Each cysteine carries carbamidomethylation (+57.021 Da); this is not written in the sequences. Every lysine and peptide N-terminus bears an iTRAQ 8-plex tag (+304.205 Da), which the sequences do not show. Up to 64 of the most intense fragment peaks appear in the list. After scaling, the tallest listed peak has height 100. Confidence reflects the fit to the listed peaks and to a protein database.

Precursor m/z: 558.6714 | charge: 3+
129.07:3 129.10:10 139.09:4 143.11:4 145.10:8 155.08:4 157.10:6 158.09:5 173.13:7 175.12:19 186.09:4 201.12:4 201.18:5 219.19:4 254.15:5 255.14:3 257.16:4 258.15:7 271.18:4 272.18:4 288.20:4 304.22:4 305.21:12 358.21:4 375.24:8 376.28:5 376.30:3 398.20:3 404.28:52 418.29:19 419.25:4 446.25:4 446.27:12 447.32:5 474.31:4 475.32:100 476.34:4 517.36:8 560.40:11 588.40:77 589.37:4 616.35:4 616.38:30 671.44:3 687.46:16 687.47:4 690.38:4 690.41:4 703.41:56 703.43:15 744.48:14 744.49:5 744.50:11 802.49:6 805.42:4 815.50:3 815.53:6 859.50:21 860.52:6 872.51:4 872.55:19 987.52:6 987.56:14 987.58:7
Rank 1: VAIVGAGVSGLASIR (0.99)
Modified residues: only the fixed ones | Molecular formula: C67[13C]7H132N21[15N]O21 | Calculated mass: 1673.0143 Da | Mass error: -13.1 ppm | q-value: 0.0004 | Observed mass: 1672.992 Da | Order not fixed by the main ion series: G10-L11
Labelled peaks:
129.07 → int. GA
129.10 → int. VG-CO
157.10 → int. VG
158.09 → y1-NH3
173.13 → int. SI-CO
175.12 → y1
186.09 → int. GAG
201.12 → int. SI
258.15 → int. SGL
271.18 → y2-NH3
288.20 → y2
358.21 → y3-NH3
375.24 → y3
376.28 → a1
404.28 → b1
446.27 → y4
447.32 → a2
475.32 → b2
560.40 → a3
588.40 → b3
616.38 → y6
687.47 → b4
703.41 → y7
744.49 → b5
802.49 → y8
815.53 → b6
859.50 → y9
872.55 → b7
987.56 → y11

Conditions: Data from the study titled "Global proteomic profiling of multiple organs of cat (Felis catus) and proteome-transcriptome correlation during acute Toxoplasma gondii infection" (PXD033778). The analysed material came from Felis catus. The digesting enzyme was trypsin. Instrument = TripleTOF 5600.